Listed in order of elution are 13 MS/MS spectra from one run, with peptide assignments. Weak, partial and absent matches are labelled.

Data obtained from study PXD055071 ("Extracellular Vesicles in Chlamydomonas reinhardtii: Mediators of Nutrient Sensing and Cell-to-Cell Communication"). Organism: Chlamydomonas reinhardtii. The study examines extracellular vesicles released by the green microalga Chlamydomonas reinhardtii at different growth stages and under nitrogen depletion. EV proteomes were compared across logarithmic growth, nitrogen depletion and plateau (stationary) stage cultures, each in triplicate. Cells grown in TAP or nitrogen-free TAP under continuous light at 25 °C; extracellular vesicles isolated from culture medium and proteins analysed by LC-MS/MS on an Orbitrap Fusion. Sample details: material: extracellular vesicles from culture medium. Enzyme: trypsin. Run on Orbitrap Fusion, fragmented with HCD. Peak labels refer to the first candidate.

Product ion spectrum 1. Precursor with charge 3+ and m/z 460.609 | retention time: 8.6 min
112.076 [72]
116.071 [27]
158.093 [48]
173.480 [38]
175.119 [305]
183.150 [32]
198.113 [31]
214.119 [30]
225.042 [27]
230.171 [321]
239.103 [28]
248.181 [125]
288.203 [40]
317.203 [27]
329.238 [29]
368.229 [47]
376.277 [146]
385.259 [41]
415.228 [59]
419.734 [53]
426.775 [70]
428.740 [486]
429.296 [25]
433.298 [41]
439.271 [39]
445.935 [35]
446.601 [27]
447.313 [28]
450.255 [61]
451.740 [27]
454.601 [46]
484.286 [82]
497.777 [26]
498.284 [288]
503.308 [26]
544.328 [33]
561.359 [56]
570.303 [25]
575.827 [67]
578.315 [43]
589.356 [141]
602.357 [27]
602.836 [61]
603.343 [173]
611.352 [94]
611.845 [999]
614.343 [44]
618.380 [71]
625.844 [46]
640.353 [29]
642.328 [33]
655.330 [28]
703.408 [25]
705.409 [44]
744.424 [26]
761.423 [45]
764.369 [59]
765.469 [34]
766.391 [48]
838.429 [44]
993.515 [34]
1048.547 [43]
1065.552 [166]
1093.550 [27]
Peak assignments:
175.12	y(1)
288.20	y(2)
385.26	y(3)
317.20	b(1)
498.28	b(5)++
158.09	y(1)-NH3
368.23	y(3)-NH3
454.60	prec-H2O+++
230.17	whole tag
Peptide matches: {"(tmt)-STM(diox)GK(tmt)PIR": 0.90}
Theoretical neutral mass: 1378.8008 Da | Observed mass: 1378.805 Da

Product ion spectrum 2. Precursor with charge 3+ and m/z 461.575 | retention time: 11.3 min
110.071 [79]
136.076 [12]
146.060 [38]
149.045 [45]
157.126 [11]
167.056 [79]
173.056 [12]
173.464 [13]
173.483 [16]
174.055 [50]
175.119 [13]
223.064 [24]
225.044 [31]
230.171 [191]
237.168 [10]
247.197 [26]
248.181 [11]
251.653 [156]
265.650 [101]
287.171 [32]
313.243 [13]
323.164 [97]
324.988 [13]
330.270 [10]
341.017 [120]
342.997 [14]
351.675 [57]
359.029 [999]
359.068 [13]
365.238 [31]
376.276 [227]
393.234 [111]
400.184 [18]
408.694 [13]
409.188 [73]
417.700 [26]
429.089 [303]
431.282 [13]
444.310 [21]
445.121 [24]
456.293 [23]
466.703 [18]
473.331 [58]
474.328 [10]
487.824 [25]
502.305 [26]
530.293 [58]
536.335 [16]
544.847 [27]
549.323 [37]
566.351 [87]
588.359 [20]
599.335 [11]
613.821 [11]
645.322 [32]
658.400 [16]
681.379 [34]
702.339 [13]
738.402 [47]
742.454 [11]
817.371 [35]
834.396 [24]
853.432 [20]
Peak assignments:
376.28	y(1)
566.35	y(2)
681.38	y(3)
738.40	y(4)
853.43	y(5)
393.23	b(1)
530.29	b(2)
265.65	b(2)++
645.32	b(3)
323.16	b(3)++
702.34	b(4)
351.68	b(4)++
817.37	b(5)
409.19	b(5)++
549.32	y(2)-NH3
400.18	b(5)-H2O++
365.24	a(1)
110.07	imm. H
136.08	imm. Y
230.17	whole tag
Peptide matches: {"(tmt)-YHDGDW(kyn)K(tmt)": 0.90}
Theoretical neutral mass: 1381.7032 Da | Observed mass: 1381.703 Da

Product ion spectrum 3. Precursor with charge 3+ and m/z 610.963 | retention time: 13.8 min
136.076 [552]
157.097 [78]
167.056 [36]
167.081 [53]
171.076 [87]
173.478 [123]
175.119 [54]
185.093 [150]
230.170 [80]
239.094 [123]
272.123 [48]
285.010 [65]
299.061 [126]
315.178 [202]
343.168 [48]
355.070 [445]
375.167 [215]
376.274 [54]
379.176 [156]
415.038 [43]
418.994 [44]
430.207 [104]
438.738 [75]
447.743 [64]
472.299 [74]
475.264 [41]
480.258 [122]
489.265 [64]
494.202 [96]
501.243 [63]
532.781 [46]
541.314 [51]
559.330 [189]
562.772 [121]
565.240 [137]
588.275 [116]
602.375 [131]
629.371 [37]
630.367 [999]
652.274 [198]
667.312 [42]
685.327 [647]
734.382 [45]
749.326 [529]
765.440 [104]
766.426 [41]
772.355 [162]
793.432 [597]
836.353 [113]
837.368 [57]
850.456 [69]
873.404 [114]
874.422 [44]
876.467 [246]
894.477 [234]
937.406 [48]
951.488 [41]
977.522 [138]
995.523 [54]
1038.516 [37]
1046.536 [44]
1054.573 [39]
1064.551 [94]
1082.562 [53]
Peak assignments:
175.12	y(1)
379.18	y(3)
494.20	y(4)
565.24	y(5)
652.27	y(6)
749.33	y(7)
375.17	y(7)++
836.35	y(8)
937.41	y(9)
472.30	b(2)
559.33	b(3)
630.37	b(4)
793.43	b(5)
894.48	b(6)
995.52	b(7)
1082.56	b(8)
315.18	y(3)-CH4SO
430.21	y(4)-CH4SO
239.09	y(4)-NH3++
501.24	y(5)-CH4SO
588.28	y(6)-CH4SO
685.33	y(7)-CH4SO
343.17	y(7)-CH4SO++
772.36	y(8)-CH4SO
873.40	y(9)-CH4SO
541.31	b(3)-H2O
876.47	b(6)-H2O
977.52	b(7)-H2O
1064.55	b(8)-H2O
602.38	a(4)
765.44	a(5)
157.10	int SP-CO
167.08	int SP-H2O
185.09	int SP
272.12	int SPS
136.08	imm. Y
230.17	whole tag
Peptide matches: {"(tmt)-LESAYTTSPSAN(deam)GM(ox)R": 0.99}
Theoretical neutral mass: 1829.8668 Da | Observed mass: 1829.867 Da

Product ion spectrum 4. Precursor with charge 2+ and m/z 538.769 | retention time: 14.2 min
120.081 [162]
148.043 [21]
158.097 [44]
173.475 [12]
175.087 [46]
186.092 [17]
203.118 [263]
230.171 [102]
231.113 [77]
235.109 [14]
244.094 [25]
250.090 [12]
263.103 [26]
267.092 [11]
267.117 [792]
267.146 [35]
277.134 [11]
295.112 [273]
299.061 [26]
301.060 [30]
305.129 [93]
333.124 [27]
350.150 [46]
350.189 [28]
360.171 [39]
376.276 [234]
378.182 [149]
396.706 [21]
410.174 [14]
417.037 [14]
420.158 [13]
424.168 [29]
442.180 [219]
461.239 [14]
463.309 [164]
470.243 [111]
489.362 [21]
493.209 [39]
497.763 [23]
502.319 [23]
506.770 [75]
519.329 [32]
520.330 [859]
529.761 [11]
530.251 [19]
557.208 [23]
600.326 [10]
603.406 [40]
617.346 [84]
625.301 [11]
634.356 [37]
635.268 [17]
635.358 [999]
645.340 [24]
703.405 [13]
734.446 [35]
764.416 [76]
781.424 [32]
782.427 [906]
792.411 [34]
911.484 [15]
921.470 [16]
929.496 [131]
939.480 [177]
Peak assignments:
376.28	y(1)
463.31	y(2)
520.33	y(3)
635.36	y(4)
782.43	y(5)
929.50	y(6)
295.11	b(2)
442.18	b(3)
557.21	b(4)
502.32	y(3)-H2O
617.35	y(4)-H2O
764.42	y(5)-H2O
911.48	y(6)-H2O
231.11	b(2)-CH4SO
378.18	b(3)-CH4SO
424.17	b(3)-H2O
493.21	b(4)-CH4SO
267.12	a(2)
506.77	prec-CH4SO++
529.76	prec-H2O++
530.25	prec-NH3++
235.11	int FD-CO
263.10	int FD
410.17	int FFD
120.08	imm. F
230.17	whole tag
Peptide matches: {"M(ox)FFDGSK(tmt)": 0.99}
Theoretical neutral mass: 1075.5211 Da | Observed mass: 1075.523 Da

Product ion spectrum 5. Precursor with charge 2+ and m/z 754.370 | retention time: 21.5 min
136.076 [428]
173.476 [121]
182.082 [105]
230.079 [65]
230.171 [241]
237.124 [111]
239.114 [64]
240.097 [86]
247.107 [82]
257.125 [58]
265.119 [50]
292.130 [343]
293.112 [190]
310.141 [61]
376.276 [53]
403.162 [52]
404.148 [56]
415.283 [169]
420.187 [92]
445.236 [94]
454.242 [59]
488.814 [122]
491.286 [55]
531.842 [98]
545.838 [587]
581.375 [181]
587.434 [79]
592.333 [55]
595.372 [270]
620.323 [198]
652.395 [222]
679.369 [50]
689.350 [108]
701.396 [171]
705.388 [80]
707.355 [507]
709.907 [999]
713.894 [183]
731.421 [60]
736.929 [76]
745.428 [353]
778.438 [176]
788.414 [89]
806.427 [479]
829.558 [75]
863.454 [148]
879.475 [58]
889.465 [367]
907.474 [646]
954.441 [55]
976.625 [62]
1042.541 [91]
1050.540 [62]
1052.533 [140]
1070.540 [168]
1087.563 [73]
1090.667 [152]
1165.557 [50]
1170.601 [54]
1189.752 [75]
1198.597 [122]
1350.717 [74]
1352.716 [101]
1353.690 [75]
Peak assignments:
182.08	y(1)
310.14	y(2)
491.29	b(2)
620.32	b(3)
707.36	b(4)
806.43	b(5)
907.47	b(6)
1070.54	b(7)
1198.60	b(8)
292.13	y(2)-H2O
293.11	y(2)-NH3
420.19	y(3)-H2O
689.35	b(4)-H2O
788.41	b(5)-H2O
889.47	b(6)-H2O
1052.53	b(7)-H2O
592.33	a(3)
879.48	a(6)
1042.54	a(7)
1170.60	a(8)
136.08	imm. Y
230.17	whole tag
Peptide matches: {"(tmt)-FNESVTYQQY": 0.99}
Theoretical neutral mass: 1506.7194 Da | Observed mass: 1506.725 Da | Termini: one end was not made by the enzyme

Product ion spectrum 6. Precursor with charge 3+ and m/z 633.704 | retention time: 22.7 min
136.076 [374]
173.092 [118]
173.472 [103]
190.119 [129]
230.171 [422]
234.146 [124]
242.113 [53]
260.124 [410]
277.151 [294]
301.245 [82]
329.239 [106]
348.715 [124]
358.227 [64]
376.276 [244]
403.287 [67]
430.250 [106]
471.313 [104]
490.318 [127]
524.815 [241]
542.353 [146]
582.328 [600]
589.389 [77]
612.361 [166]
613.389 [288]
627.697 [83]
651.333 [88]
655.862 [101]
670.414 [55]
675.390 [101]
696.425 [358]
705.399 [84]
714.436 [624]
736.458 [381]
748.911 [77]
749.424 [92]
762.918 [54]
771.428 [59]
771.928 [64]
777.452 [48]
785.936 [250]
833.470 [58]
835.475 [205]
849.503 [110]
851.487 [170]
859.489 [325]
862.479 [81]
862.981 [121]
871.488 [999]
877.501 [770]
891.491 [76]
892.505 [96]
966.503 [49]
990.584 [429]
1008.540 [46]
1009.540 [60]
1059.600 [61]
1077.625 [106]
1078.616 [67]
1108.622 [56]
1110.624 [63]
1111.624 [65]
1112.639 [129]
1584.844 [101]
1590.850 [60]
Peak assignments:
376.28	y(1)
490.32	y(2)
589.39	y(3)
736.46	y(4)
851.49	y(5)
966.50	y(6)
785.94	y(9)++
329.24	b(1)
524.82	b(5)++
582.33	b(6)++
655.86	b(7)++
705.40	b(8)++
833.47	y(5)-H2O
748.91	y(8)-NH3++
301.25	a(1)
627.70	prec-H2O+++
230.17	whole tag
Peptide matches: {"(tmt)-VGW(kyn)K(tmt)DDFVNK(tmt)": 0.90}
Theoretical neutral mass: 1898.0870 Da | Observed mass: 1898.090 Da

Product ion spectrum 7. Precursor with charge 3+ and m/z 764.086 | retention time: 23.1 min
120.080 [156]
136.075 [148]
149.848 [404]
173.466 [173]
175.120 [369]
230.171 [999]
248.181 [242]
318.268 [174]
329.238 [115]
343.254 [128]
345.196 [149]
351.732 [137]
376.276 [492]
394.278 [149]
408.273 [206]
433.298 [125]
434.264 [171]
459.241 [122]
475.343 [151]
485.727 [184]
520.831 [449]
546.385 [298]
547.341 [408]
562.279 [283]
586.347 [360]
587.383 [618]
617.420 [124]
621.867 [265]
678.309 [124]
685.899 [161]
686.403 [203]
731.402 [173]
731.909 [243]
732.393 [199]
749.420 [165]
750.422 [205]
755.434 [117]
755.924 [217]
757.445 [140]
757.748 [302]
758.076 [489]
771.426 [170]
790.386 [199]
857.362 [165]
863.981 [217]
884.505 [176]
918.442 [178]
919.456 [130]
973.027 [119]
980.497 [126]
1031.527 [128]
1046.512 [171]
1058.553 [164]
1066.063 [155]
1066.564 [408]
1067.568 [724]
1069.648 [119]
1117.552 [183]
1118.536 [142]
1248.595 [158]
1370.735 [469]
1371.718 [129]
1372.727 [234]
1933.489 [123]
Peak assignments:
175.12	y(1)
562.28	y(4)
790.39	y(6)
918.44	y(7)
1046.51	y(8)
1117.55	y(9)
1248.60	y(10)
345.20	b(1)
351.73	b(2)++
408.27	b(3)++
520.83	b(5)++
586.35	b(6)++
621.87	b(7)++
685.90	b(8)++
863.98	b(11)++
757.75	prec-NH3+++
230.17	whole tag
686.40	b(8)++ iso1
758.08	prec-NH3+++ iso1
Peptide matches: {"(tmt)-DK(tmt)LPQMAQQLDVC(cam)QR as its M+2 isotope": 0.99}
Theoretical neutral mass: 2287.2183 Da | Observed mass: 2289.236 Da (M+2 peak)

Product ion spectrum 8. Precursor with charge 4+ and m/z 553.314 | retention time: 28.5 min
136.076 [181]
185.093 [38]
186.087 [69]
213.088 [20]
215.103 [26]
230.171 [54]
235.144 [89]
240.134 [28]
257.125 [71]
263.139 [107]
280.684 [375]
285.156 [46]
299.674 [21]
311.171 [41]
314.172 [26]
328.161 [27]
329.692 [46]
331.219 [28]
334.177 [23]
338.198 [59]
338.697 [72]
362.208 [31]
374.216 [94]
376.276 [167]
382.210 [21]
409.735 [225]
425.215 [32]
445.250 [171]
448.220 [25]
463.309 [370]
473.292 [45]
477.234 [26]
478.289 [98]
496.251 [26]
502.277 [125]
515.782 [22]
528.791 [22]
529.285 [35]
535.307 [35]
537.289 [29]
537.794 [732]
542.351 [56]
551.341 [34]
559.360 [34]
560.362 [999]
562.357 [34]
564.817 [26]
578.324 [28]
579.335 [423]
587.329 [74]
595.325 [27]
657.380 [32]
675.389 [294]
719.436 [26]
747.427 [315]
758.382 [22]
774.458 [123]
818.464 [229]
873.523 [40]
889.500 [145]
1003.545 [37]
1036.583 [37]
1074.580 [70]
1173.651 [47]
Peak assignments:
376.28	y(1)
463.31	y(2)
560.36	y(3)
280.68	y(3)++
675.39	y(4)
338.20	y(4)++
774.46	y(5)
873.52	y(6)
1036.58	y(7)
331.22	b(1)
478.29	b(2)
579.34	b(3)
747.43	b(5)
818.46	b(6)
889.50	b(7)
1003.55	b(8)
1074.58	b(9)
1173.65	b(10)
542.35	y(3)-H2O
657.38	y(4)-H2O
551.34	a(3)
719.44	a(5)
185.09	int PS
186.09	int AN
213.09	int DP
215.10	int VD
235.14	int VY-CO
240.13	int PAA
257.13	int AAN
263.14	int VY
285.16	int NAV
311.17	int PAAA
314.17	int VVD
328.16	int AAAN
334.18	int AVY
362.21	int VYV
425.22	int PAAAN
448.22	int NAVY
477.23	int YVVD
496.25	int PAAANA
136.08	imm. Y
230.17	whole tag
338.70	y(4)++ iso1
Peptide matches: {"(tmt)-TFTPAAANAVYVVDPSK(tmt) as its M+1 isotope": 0.99}
Theoretical neutral mass: 2208.2196 Da | Observed mass: 2209.227 Da (M+1 peak)

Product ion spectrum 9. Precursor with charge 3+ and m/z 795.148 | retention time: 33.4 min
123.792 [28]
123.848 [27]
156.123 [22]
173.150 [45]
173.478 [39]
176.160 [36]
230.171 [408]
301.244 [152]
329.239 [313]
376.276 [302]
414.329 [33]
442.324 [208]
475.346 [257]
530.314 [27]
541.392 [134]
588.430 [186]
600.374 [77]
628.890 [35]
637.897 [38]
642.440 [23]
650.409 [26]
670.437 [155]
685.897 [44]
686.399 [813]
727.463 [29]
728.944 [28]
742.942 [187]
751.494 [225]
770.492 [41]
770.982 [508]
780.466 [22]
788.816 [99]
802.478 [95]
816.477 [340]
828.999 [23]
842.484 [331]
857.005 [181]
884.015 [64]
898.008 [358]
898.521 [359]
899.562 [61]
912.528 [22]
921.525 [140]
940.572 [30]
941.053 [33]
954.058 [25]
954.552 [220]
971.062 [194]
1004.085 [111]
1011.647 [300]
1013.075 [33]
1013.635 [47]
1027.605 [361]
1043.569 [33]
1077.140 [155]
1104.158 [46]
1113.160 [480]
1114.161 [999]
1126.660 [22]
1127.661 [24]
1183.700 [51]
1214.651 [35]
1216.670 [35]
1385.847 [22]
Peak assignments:
376.28	y(1)
475.35	y(2)
588.43	y(3)
751.49	y(4)
1011.65	y(6)
1183.70	y(8)
770.98	y(9)++
857.01	y(11)++
921.53	y(12)++
971.06	y(13)++
1027.61	y(14)++
329.24	b(1)
442.32	b(2)
541.39	b(3)
670.44	b(4)
727.46	b(5)
842.48	b(6)
600.37	b(7)++
628.89	b(8)++
686.40	b(9)++
742.94	b(10)++
816.48	b(11)++
898.01	b(12)++
954.55	b(13)++
1004.09	b(14)++
912.53	y(12)-H2O++
301.24	a(1)
414.33	a(2)
642.44	a(4)
788.82	prec-H2O+++
530.31	int GDK(tmt)
230.17	whole tag
Peptide matches: {"(tmt)-VIVEGDK(tmt)GDLFYIVK(tmt) as its M+1 isotope": 0.99}
Theoretical neutral mass: 2381.4179 Da | Observed mass: 2382.422 Da (M+1 peak)

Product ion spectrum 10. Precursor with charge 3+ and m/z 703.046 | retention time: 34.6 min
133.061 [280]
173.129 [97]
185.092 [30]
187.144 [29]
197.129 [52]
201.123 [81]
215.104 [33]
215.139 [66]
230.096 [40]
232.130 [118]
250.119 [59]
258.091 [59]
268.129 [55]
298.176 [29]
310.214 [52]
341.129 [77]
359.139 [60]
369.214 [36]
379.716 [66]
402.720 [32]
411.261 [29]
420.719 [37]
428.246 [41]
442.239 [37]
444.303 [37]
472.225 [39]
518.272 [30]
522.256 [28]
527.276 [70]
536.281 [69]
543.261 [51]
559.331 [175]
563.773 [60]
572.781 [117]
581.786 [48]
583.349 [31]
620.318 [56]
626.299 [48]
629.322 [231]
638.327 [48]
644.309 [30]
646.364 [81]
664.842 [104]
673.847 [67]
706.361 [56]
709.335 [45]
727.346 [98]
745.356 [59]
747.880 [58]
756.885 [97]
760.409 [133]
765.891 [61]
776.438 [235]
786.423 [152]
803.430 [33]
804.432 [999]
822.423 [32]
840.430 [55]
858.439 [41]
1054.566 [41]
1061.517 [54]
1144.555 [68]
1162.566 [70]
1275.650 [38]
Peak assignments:
133.06	y(1)
232.13	y(2)
444.30	b(2)
559.33	b(3)
646.36	b(4)
804.43	b(6)
1061.52	b(8)
1162.57	b(9)
1275.65	b(10)
215.10	y(2)-NH3
786.42	b(6)-H2O
1144.56	b(9)-H2O
776.44	a(6)
173.13	int TV-CO
187.14	int TL-CO
197.13	int TL-H2O
201.12	int TV
215.14	int TL
230.10	int PC(cam)-CO
258.09	int PC(cam)
341.13	int TPC(cam)-H2O
359.14	int TPC(cam)
472.23	int PC(cam)TL
543.26	int PC(cam)TLA
644.31	int PC(cam)TLAT
Peptide matches: {"(tmt)-TLDSGTPC(cam)TLATTLLTVN": 0.99}
Theoretical neutral mass: 2106.1081 Da | Observed mass: 2106.116 Da | Termini: one end was not made by the enzyme

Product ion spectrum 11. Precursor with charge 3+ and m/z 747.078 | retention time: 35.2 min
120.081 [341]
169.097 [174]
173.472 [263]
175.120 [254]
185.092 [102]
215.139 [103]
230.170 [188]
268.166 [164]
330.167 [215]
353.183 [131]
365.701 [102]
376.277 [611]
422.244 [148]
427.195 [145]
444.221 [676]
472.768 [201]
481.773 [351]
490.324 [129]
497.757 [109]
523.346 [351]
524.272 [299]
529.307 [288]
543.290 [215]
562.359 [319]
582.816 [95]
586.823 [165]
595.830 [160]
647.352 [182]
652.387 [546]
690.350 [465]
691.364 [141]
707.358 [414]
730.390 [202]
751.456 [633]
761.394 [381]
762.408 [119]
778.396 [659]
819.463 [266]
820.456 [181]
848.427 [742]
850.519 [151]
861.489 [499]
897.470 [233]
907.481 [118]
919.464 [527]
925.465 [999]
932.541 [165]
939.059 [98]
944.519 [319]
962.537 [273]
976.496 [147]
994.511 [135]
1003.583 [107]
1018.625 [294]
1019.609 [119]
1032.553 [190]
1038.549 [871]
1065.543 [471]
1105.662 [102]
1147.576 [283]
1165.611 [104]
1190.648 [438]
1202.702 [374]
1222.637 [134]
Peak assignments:
376.28	y(1)
562.36	y(2)
819.46	y(4)
932.54	y(5)
1003.58	y(6)
490.32	b(2)
907.48	b(6)
994.51	b(7)
1065.54	b(8)
529.31	y(7)-NH3++
976.50	b(7)-H2O
1147.58	b(9)-NH3
120.08	imm. F
230.17	whole tag
Peptide matches: {"(tmt)-LFSTNDSAVAALEQWK(tmt) as its M+1 isotope": 0.99}
Theoretical neutral mass: 2237.2098 Da | Observed mass: 2238.212 Da (M+1 peak)

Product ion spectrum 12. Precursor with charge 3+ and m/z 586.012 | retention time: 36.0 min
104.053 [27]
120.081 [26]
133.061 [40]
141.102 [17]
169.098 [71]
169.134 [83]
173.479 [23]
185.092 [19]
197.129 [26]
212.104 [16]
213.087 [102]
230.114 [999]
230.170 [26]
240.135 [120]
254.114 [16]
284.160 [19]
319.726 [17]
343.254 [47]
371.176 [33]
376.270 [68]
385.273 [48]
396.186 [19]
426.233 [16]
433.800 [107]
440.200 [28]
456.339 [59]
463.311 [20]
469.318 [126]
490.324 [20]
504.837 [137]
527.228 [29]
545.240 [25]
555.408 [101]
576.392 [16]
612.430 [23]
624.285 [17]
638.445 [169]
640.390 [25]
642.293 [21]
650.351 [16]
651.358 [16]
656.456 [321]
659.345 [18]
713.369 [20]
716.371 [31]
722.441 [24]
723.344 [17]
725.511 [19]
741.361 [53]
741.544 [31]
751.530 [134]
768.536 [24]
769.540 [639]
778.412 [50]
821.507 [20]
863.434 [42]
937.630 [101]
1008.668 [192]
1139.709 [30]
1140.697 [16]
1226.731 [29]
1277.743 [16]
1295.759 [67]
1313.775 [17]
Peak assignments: none made
Peptide matches: unknown
Observed mass: 1755.014 Da

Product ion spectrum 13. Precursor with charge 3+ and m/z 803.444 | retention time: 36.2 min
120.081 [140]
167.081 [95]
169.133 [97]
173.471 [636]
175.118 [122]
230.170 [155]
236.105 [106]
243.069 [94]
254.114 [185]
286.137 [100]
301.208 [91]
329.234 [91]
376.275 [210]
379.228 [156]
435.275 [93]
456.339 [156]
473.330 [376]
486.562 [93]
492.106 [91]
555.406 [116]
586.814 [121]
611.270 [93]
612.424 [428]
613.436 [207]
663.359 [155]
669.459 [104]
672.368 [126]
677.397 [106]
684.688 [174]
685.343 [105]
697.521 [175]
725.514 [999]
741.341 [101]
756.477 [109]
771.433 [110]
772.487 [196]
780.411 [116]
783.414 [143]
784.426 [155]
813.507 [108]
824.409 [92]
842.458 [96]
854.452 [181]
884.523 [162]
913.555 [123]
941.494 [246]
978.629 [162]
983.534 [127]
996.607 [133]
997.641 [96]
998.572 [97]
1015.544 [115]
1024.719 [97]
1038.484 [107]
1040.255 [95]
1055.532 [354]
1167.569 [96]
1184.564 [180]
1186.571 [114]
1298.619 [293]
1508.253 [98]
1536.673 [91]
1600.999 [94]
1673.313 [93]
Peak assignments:
175.12	y(1)
435.28	y(3)
783.41	y(6)
854.45	y(7)
941.49	y(8)
1055.53	y(9)
1184.56	y(10)
1298.62	y(11)
456.34	b(2)
555.41	b(3)
612.42	b(4)
725.51	b(5)
1038.48	y(9)-NH3
741.34	y(13)-NH3++
978.63	b(8)-H2O
697.52	a(5)
120.08	imm. F
230.17	whole tag
Peptide matches: {"(tmt)-LLVGLPSSINENSAANYLFR as its M+1 isotope": 0.95}
Theoretical neutral mass: 2406.3110 Da | Observed mass: 2407.310 Da (M+1 peak)